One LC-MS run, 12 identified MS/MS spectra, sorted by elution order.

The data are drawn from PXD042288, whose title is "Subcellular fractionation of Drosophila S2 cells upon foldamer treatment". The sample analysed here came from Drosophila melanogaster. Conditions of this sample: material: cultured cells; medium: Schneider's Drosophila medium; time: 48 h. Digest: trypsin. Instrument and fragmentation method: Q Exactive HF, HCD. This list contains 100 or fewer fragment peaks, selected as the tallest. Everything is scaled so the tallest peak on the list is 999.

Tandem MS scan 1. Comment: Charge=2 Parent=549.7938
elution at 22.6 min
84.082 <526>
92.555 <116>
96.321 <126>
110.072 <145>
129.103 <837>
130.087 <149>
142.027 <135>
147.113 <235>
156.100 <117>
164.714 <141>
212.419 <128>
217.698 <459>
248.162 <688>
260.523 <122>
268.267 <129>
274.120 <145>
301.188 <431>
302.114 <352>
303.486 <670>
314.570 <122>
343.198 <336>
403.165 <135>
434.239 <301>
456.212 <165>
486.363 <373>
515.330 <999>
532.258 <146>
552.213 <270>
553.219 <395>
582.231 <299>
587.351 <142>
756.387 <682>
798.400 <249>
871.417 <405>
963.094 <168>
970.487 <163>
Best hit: KVDPATGEPGK 0.99
Mass error: +1.2 ppm | Share of listed intensity explained: 38% | Backbone bonds with an ion: 5 of 10 | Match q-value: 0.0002 | Species: Drosophila melanogaster
Peaks accounted for:
147.113 y1
301.188 y3
756.387 y8
871.417 y9
970.487 y10
343.198 b3
798.400 b8
129.103 y1-H2O
130.087 y1-NH3
456.212 int. PATGE
84.082 imm K-NH3

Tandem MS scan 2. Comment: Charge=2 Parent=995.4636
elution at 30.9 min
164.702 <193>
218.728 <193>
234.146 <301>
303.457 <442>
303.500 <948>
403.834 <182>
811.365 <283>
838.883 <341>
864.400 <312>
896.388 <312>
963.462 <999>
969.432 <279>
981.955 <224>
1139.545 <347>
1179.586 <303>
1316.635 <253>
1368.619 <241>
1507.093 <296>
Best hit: VVDSGTDHSAGINDM(ox)QLSK 0.90
Mass error: +0.9 ppm | Share of listed intensity explained: 46% | Backbone bonds with an ion: 8 of 18 | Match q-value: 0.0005 | Species: Drosophila melanogaster
Peaks accounted for:
234.146 y2
1179.586 y11
1316.635 y12
838.883 y16++
896.388 y17++
811.365 b8
969.432 b10
1139.545 b12
1368.619 b14
864.400 y17-CH4SO++

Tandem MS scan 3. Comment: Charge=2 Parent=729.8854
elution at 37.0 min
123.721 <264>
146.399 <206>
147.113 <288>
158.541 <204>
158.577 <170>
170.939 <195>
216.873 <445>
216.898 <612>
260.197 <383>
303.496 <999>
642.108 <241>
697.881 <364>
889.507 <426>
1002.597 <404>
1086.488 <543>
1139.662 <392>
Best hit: M(ox)ATHLETTANLLK 0.99
Mass error: +1.0 ppm | Share of listed intensity explained: 40% | Backbone bonds with an ion: 6 of 12 | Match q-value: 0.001 | Species: Drosophila melanogaster
Peaks accounted for:
147.113 y1
260.197 y2
889.507 y8
1002.597 y9
1139.662 y10
1086.488 b10

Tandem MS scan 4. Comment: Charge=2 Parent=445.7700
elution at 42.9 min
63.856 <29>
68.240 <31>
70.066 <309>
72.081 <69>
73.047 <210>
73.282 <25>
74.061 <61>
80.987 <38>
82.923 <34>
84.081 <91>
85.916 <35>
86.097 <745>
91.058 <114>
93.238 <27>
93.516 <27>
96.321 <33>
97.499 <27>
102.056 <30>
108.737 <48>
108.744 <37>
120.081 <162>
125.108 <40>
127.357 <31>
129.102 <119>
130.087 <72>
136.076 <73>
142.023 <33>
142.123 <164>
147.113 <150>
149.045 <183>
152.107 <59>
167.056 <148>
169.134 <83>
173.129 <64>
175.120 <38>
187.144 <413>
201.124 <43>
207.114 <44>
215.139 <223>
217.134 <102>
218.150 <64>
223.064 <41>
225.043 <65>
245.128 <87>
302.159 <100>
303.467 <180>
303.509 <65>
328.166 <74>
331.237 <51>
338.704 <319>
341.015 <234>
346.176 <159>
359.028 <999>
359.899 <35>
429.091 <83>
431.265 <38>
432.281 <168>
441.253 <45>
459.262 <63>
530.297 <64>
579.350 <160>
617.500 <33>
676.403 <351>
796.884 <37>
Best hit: LTPFTIAK 0.99
Mass error: -2.1 ppm | Share of listed intensity explained: 53% | Backbone bonds with an ion: 6 of 7 | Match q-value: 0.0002 | Species: Drosophila melanogaster
Peaks accounted for:
147.113 y1
218.150 y2
331.237 y3
432.281 y4
579.350 y5
676.403 y6
338.704 y6++
215.139 b2
459.262 b4
129.102 y1-H2O
130.087 y1-NH3
201.124 y2-NH3
441.253 b4-H2O
187.144 a2
431.265 a4
217.134 int. PF-CO
245.128 int. PF
328.166 int. TPF-H2O
346.176 int. TPF
530.297 int. PFTIA
70.066 imm P
74.061 imm T
84.081 imm K-NH3
86.097 imm L/I
120.081 imm F

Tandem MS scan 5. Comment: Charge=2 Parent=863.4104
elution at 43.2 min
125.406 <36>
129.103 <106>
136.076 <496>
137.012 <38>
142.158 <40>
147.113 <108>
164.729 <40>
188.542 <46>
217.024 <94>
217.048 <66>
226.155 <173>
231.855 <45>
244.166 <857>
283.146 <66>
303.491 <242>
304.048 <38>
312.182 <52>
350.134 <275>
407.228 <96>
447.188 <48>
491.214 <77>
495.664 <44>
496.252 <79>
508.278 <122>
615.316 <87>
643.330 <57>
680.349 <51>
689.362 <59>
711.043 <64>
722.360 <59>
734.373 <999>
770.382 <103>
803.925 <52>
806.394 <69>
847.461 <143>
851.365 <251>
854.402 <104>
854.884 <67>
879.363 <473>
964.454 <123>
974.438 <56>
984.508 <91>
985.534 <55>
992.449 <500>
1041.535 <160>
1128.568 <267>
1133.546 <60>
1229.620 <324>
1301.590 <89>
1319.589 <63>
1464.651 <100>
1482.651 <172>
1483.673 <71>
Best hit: ADYFTSGHIPETYPK 0.99
Mass error: +1.0 ppm | Share of listed intensity explained: 80% | Backbone bonds with an ion: 12 of 14 | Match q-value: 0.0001 | Species: Drosophila melanogaster
Peaks accounted for:
147.113 y1
244.166 y2
407.228 y3
508.278 y4
734.373 y6
847.461 y7
984.508 y8
1041.535 y9
1128.568 y10
1229.620 y11
615.316 y11++
770.382 y13++
350.134 b3
879.363 b8
992.449 b9
1319.589 b12
1482.651 b13
129.103 y1-H2O
226.155 y2-H2O
974.438 b9-H2O
1301.590 b12-H2O
1464.651 b13-H2O
851.365 a8
964.454 a9
854.402 precursor-H2O++
491.214 int. PETY
136.076 imm Y

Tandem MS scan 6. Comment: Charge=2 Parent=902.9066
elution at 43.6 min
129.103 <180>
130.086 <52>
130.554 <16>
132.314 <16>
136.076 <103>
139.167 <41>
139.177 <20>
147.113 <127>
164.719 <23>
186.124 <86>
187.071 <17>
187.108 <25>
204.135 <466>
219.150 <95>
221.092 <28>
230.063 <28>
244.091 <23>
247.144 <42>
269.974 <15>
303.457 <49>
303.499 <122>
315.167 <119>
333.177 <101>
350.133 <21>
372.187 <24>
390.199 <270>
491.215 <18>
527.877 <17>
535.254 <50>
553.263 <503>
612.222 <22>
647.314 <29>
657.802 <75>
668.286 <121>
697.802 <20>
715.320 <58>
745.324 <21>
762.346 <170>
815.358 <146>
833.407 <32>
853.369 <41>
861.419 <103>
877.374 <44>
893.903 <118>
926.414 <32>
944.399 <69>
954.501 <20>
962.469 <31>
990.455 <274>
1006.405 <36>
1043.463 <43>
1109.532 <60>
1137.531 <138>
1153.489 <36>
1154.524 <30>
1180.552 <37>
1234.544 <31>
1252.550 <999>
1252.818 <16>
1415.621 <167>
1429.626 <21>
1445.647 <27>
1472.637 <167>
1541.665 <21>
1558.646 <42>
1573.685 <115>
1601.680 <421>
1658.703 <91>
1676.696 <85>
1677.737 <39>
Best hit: VFEDRDVEFDYGEGK 0.99
Mass error: +1.9 ppm | Share of listed intensity explained: 86% | Backbone bonds with an ion: 14 of 14 | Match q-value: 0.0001 | Species: Drosophila melanogaster
Peaks accounted for:
147.113 y1
204.135 y2
333.177 y3
390.199 y4
553.263 y5
668.286 y6
815.358 y7
944.399 y8
1043.463 y9
657.802 y11++
1429.626 y12
715.320 y12++
853.369 y14++
247.144 b2
491.215 b4
647.314 b5
762.346 b6
861.419 b7
990.455 b8
1137.531 b9
1252.550 b10
1415.621 b11
1472.637 b12
1601.680 b13
1658.703 b14
129.103 y1-H2O
130.086 y1-NH3
186.124 y2-H2O
187.108 y2-NH3
315.167 y3-H2O
372.187 y4-H2O
535.254 y5-H2O
745.324 b6-NH3
1234.544 b10-H2O
219.150 a2
1109.532 a9
1573.685 a13
893.903 precursor-H2O++
187.071 int. GE
221.092 int. YG
350.133 int. YGE
136.076 imm Y

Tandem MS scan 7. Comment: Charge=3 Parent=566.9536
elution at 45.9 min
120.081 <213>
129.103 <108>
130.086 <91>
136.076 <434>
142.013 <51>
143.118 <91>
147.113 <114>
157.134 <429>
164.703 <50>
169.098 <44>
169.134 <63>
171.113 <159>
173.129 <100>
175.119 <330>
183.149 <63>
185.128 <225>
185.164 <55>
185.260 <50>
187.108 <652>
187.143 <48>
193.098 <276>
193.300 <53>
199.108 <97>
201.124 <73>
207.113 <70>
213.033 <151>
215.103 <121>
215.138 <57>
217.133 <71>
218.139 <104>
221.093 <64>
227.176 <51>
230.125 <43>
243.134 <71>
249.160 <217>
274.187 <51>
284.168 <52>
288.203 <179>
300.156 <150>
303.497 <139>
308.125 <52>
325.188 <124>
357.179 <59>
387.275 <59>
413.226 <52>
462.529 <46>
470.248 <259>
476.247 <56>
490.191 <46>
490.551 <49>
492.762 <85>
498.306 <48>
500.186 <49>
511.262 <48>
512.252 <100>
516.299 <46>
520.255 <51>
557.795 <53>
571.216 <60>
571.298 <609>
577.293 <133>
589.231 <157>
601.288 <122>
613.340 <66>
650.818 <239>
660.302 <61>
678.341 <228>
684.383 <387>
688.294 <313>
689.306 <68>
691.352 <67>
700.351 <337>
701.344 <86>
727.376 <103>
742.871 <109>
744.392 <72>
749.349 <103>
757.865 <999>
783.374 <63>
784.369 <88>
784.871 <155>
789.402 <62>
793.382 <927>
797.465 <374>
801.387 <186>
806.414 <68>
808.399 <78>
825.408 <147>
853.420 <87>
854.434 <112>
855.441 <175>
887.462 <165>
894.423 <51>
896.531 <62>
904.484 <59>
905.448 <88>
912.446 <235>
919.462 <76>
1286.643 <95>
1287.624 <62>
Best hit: DVPTGTC[+58.0055]AVLITGTHR 0.90
Species: Drosophila melanogaster
Peaks accounted for:
175.119 y1
413.226 y3
207.113 y3++
470.248 y4
571.298 y5
684.383 y6
797.465 y7
896.531 y8
215.103 b2
1286.643 b13
187.108 a2
357.179 int. PTGT
589.231 int. PTGTC[+58.0055]A

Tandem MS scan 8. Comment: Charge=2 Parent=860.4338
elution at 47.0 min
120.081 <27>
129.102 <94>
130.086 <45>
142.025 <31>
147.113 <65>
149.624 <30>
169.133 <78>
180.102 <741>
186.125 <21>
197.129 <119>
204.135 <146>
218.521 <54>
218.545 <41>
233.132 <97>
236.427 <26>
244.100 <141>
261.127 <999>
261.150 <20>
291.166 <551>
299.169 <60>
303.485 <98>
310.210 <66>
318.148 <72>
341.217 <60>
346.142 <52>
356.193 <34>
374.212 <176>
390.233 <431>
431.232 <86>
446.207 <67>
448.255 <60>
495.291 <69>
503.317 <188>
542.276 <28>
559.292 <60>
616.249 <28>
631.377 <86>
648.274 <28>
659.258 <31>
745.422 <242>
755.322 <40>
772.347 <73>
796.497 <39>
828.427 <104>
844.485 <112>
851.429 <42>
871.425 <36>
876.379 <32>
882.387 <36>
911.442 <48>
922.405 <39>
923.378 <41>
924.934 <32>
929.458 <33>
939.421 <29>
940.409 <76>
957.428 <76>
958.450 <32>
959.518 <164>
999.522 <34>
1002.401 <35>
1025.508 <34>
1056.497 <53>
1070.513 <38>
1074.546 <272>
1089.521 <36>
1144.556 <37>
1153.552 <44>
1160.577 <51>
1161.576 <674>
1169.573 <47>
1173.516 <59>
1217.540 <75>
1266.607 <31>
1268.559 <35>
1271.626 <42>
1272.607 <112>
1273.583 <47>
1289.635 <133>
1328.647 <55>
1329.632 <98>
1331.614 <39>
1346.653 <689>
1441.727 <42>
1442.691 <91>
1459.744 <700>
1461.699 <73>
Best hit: IM(ox)LGQSDDVNQLVSGK 0.99
Mass error: +1.2 ppm | Share of listed intensity explained: 72% | Backbone bonds with an ion: 14 of 15 | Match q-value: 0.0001 | Species: Drosophila melanogaster
Peaks accounted for:
147.113 y1
204.135 y2
291.166 y3
390.233 y4
503.317 y5
631.377 y6
745.422 y7
844.485 y8
959.518 y9
1074.546 y10
1161.576 y11
1289.635 y12
1346.653 y13
1459.744 y14
261.127 b2
374.212 b3
431.232 b4
559.292 b5
876.379 b8
1217.540 b11
129.102 y1-H2O
130.086 y1-NH3
186.125 y2-H2O
1144.556 y11-NH3
1271.626 y12-H2O
1272.607 y12-NH3
1328.647 y13-H2O
1329.632 y13-NH3
1441.727 y14-H2O
197.129 b2-CH4SO
310.210 b3-CH4SO
495.291 b5-CH4SO
911.442 b9-CH4SO
957.428 b9-H2O
1153.552 b11-CH4SO
233.132 a2
851.429 precursor-H2O++
299.169 int. LGQ
318.148 int. M(ox)LG
341.217 int. QLV
356.193 int. NQL
446.207 int. M(ox)LGQ

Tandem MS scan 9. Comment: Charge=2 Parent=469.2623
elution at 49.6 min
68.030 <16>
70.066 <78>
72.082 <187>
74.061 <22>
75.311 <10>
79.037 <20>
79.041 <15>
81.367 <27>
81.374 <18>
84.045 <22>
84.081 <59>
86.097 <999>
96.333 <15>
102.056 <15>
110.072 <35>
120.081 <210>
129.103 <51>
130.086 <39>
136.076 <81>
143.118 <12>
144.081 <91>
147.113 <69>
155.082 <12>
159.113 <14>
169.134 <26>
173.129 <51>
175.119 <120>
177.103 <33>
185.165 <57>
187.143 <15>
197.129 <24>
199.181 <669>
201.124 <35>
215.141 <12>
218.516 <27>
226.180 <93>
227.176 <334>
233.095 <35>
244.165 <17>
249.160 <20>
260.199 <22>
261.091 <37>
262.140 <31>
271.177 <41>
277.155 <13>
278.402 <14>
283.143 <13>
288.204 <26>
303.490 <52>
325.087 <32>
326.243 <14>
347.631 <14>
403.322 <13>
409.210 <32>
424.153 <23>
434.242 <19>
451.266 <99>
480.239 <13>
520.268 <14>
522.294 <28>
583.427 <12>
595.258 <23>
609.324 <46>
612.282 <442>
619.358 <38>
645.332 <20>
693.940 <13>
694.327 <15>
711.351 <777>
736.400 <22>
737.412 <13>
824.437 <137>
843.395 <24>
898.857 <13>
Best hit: LLVC[+58.0055]YIR 0.90
Peaks accounted for:
175.119 y1
288.204 y2
451.266 y3
612.282 y4
711.351 y5
824.437 y6
227.176 b2
326.243 b3
271.177 y2-NH3
434.242 y3-NH3
595.258 y4-NH3
694.327 y5-NH3
199.181 a2
233.095 int. VC[+58.0055]-CO
249.160 int. YI-CO
261.091 int. VC[+58.0055]
277.155 int. YI
325.087 int. C[+58.0055]Y
424.153 int. VC[+58.0055]Y
72.082 imm V
86.097 imm L/I
136.076 imm Y

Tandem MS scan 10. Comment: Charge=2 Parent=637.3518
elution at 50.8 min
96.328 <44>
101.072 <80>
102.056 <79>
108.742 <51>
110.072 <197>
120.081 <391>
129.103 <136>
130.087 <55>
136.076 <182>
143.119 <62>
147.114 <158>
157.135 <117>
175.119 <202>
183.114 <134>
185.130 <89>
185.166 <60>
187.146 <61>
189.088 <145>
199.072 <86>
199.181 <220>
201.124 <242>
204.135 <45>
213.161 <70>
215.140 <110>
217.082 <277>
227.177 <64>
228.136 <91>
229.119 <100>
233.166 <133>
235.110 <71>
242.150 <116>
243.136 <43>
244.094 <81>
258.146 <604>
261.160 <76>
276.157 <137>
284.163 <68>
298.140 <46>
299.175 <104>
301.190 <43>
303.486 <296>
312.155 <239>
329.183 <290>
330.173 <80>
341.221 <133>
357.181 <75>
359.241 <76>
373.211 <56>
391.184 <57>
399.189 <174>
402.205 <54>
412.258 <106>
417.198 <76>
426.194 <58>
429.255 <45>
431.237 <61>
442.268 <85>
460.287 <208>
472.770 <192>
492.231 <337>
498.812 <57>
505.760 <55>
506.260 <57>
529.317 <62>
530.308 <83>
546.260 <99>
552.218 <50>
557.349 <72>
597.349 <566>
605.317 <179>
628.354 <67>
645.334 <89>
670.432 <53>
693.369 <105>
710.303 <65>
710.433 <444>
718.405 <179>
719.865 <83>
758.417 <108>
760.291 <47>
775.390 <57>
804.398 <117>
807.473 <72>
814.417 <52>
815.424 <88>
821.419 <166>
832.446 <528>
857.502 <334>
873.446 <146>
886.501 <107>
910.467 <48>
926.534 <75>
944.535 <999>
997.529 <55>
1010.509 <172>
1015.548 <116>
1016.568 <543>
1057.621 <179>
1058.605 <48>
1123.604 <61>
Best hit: SGIAINLITDEK 0.99
Mass error: -2.7 ppm | Share of listed intensity explained: 28% | Backbone bonds with an ion: 9 of 11 | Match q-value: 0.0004 | Species: Drosophila melanogaster
Peaks accounted for:
147.114 y1
276.157 y2
391.184 y3
492.231 y4
605.317 y5
718.405 y6
832.446 y7
1016.568 y9
258.146 b3
329.183 b4
442.268 b5
129.103 y1-H2O
130.087 y1-NH3
815.424 y7-NH3
301.190 a4
628.354 precursor-H2O++
242.150 int. GIA
299.175 int. AIN
341.221 int. INL
412.258 int. IAIN
102.056 imm E

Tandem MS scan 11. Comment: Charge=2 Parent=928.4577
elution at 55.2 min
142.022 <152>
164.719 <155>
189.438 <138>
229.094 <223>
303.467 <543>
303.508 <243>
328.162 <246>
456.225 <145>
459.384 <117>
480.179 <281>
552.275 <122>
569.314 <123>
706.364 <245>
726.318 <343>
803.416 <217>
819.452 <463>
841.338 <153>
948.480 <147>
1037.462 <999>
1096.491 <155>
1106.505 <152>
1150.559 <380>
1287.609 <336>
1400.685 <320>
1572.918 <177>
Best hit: NNVQLHLPVDFVC[+58.0055]GDK 0.90
Species: Drosophila melanogaster
Peaks accounted for:
480.179 y4
726.318 y6
841.338 y7
1037.462 y9
1150.559 y10
1287.609 y11
1400.685 y12
229.094 b2
328.162 b3
456.225 b4
569.314 b5
706.364 b6
819.452 b7
552.275 b5-NH3

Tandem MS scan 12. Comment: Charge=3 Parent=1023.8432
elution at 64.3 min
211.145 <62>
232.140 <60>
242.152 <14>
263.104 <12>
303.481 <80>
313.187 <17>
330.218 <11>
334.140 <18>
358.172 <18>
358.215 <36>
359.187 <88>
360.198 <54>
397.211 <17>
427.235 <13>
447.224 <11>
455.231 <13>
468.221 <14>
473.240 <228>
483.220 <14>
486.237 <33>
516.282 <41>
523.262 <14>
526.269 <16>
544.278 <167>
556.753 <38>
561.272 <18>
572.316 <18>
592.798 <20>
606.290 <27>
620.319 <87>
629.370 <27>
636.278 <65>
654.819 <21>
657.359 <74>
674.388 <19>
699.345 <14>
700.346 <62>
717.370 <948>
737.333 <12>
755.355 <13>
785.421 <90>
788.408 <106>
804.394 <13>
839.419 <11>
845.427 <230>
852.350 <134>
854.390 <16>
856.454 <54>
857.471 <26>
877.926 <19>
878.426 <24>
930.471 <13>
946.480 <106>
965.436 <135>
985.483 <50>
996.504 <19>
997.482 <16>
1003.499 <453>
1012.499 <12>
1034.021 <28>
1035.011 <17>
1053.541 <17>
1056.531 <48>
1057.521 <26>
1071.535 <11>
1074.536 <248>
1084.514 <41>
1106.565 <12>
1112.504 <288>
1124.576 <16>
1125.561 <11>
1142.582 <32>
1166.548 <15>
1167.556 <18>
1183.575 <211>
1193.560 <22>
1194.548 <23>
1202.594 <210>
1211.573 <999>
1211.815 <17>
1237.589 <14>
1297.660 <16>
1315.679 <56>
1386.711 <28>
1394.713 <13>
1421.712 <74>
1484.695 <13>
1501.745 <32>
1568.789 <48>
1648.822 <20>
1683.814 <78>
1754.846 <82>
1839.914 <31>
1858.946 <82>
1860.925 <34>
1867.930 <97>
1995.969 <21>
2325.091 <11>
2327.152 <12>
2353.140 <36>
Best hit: RSNYDTDLFVPLFDAIQAGTGAPPYQGR 0.99
Mass error: +2.8 ppm | Share of listed intensity explained: 88% | Backbone bonds with an ion: 22 of 27 | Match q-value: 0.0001
Peaks accounted for:
232.140 y2
360.198 y3
523.262 y4
620.319 y5
717.370 y6
359.187 y6++
788.408 y7
845.427 y8
946.480 y9
1003.499 y10
1074.536 y11
1202.594 y12
1315.679 y13
1386.711 y14
1501.745 y15
1648.822 y16
1858.946 y18
636.278 b5
737.333 b6
852.350 b7
965.436 b8
483.220 b8++
1112.504 b9
556.753 b9++
1211.573 b10
606.290 b10++
654.819 b11++
1421.712 b12
1568.789 b13
1683.814 b14
1754.846 b15
877.926 b15++
1867.930 b16
1995.969 b17
1034.021 b18++
2353.140 b22
700.346 y6-NH3
985.483 y10-H2O
1056.531 y11-H2O
1057.521 y11-NH3
592.798 y12-H2O++
1297.660 y13-H2O
1484.695 y15-NH3
1193.560 b10-H2O
1194.548 b10-NH3
1084.514 a9
1183.575 a10
211.145 int. PL
242.152 int. IQ
263.104 int. FD
313.187 int. AIQ
334.140 int. FDA
358.172 int. QAGT
358.215 int. PLF
447.224 int. LFDA
473.240 int. PLFD
486.237 int. PPYQ
544.278 int. PLFDA
657.359 int. PLFDAI
878.426 b15++ M+1